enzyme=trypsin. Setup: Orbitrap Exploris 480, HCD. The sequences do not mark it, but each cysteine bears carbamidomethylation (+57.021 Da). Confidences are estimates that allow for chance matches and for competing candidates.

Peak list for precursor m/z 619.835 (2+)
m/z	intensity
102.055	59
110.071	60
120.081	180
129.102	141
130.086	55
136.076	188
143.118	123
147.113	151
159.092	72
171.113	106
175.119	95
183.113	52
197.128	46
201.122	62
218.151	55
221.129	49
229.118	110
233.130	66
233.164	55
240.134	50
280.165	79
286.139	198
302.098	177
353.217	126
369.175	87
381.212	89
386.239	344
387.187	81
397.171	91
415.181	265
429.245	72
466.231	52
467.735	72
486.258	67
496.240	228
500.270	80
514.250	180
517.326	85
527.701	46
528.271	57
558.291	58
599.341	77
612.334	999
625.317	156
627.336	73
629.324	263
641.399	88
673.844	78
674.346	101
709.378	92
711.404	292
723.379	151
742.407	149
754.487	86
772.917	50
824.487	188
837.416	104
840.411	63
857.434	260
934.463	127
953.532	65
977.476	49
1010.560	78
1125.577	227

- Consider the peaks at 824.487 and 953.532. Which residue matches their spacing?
  The match is glutamate (E): gap 129.045, residue mass 129.043.

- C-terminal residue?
  Lysine, K.

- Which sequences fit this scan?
  LN[Deamidated]GELVPEPAAK
Conf.: secure, 99%

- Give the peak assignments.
  102.055 imm(E); 129.102 y_1-H2O; 130.086 y_1-NH3; 147.113 y_1; 197.128 internal-VP; 201.122 a_2; 218.151 y_2; 229.118 b_2; 240.134 internal-PAA; 286.139 b_3; 302.098 internal-N[Deamidated]GE; 369.175 internal-EPAA; 386.239 y_4; 387.187 a_4; 397.171 b_4-H2O; 415.181 b_4; 466.231 internal-PEPAA; 500.270 a_5; 528.271 b_5; 599.341 a_6; 612.334 y_6; 627.336 b_6; 711.404 y_7; 824.487 y_8; 953.532 y_9; 1010.560 y_10; 1125.577 y_11

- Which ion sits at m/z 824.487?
  At m/z 824.487: y_8, corresponding to the last 8 residues (LVPEPAAK), charge 1+.